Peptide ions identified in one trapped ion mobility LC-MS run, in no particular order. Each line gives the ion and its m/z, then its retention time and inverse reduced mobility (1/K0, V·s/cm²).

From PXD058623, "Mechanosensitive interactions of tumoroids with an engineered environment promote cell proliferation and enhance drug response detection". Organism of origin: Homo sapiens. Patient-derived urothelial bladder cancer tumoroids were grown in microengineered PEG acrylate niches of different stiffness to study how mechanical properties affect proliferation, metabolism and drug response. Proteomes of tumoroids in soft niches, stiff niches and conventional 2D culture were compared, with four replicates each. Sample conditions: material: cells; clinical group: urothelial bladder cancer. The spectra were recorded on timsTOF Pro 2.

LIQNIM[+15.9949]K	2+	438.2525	12.0	0.761
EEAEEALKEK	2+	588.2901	8.5	0.903
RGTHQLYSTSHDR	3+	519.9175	6.2	0.776
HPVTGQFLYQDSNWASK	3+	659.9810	26.6	0.866
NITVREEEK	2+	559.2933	7.5	0.875
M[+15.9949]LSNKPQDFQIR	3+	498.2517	17.1	0.817
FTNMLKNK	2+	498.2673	12.4	0.822
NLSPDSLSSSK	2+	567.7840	14.9	0.846
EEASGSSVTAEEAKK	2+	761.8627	6.6	0.965
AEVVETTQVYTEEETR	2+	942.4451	20.3	1.089
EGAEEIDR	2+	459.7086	8.0	0.762
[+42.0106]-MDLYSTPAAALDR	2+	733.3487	38.5	1.000
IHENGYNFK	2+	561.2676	11.2	0.847
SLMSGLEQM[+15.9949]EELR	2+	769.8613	20.0	0.986
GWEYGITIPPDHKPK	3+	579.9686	23.7	0.808
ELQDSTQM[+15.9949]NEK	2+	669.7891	6.4	0.914
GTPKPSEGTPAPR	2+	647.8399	7.0	0.901
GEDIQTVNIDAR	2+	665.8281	19.6	0.929
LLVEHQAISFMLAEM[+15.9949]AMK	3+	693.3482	41.4	0.942
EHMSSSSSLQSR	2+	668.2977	6.6	0.899
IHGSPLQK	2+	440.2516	7.4	0.773
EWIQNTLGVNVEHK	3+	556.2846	27.4	0.830
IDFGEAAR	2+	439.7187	17.9	0.771
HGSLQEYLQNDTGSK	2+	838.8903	19.4	1.029
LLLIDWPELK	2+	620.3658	42.0	0.916
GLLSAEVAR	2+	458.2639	20.9	0.804
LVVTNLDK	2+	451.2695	18.0	0.771
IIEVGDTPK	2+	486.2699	15.7	0.823
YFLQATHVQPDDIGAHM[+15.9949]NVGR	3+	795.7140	23.2	0.954
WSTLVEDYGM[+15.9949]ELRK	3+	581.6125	29.7	0.797
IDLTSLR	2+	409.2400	26.1	0.762
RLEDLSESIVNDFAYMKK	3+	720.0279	36.3	0.943
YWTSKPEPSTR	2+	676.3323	10.6	0.917
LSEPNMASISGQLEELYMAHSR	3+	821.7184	40.4	1.008
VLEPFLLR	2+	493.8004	35.6	0.803
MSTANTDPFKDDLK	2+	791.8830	20.8	1.041
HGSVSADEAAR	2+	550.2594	5.5	0.812
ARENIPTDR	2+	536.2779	7.2	0.826
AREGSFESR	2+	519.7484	6.1	0.814